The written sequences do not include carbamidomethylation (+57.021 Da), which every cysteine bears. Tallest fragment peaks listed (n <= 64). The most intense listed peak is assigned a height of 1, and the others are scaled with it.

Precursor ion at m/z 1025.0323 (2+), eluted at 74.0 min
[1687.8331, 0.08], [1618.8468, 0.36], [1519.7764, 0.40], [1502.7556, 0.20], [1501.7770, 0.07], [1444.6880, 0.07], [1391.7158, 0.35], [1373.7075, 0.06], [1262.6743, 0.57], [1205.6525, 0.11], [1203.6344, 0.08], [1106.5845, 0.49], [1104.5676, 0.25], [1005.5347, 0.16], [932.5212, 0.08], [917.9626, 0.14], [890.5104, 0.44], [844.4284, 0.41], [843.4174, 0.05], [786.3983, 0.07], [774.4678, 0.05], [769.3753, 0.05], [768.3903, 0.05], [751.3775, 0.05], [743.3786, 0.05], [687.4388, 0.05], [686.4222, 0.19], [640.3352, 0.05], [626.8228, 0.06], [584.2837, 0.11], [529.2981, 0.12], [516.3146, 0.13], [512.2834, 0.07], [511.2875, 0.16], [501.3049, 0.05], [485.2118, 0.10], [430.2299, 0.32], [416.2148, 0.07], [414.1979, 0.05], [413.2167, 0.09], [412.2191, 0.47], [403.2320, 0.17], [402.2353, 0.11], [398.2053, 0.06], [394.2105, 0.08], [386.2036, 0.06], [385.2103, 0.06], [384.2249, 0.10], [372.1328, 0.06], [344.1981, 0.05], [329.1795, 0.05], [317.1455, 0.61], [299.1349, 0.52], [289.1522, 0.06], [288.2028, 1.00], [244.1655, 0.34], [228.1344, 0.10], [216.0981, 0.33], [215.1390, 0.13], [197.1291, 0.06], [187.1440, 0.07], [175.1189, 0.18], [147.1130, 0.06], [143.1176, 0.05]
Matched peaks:
288.2028,y2
317.1455,b3
1262.6743,y12
299.1349,b3-H2O
1106.5845,y10
412.2191,b4-H2O
890.5104,y8
844.4284,b8 13C
1519.7764,y14
1618.8468,y15
1391.7158,y13
216.0981,b2
430.2299,b4
1502.7556,y14-NH3
686.4222,y6
175.1189,y1
403.2320,y3
1005.5347,y9
511.2875,b5-H2O
516.3146,y4
215.1390,internal TI
529.2981,b5
402.2353,a4
1205.6525,y11
228.1344,internal VQ
1501.7770,y14-H2O
786.3983,b7
187.1440,internal TI-CO
386.2036,y3-NH3
197.1291,internal TI-H2O
289.1522,a3
1373.7075,y13-H2O
768.3903,b7-H2O
640.3352,b6-NH3
501.3049,a5
769.3753,b7-NH3
414.1979,internal VQEG
329.1795,internal NTI
843.4174,b8
Assignment: TNTIVQEGVTDGFGIIDIR via the M+1 peak (prob. 90%)
Modified residues: none | Theoretical neutral mass: 2047.0586 Da | Explained intensity: 80% | Cleavages seen: 15 of 18 | Precursor neutral mass: 2048.050 Da (M+1 peak) | Order taken from the database: T1-N2, G12-F13, G14-I15

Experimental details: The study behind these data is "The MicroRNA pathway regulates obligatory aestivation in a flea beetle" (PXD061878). Species sampled: Psylliodes chrysocephalus. The protease used was trypsin. MS2 spectra: HCD, acquired on Q Exactive.